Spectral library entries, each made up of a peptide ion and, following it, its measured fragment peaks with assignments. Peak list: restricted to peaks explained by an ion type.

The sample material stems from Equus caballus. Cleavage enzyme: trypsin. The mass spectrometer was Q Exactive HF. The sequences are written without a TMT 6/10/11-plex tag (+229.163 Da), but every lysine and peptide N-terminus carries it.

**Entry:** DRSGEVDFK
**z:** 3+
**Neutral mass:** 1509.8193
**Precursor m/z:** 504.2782
Peak m/z|INTENSITY|assignment
494.749|100|b7++
523.344|90|y2
376.276|87|y1
230.170|70|cleaved tag
638.371|60|y3
757.368|46|b5-NH3
120.081|42|imm F
387.701|39|b5++
628.326|30|b4-NH3
988.487|25|b7
737.439|19|y4
345.197|17|b1
251.153|10|b2++
583.821|10|y8++
571.302|10|b3-NH3
971.462|10|b7-NH3
Confidence: high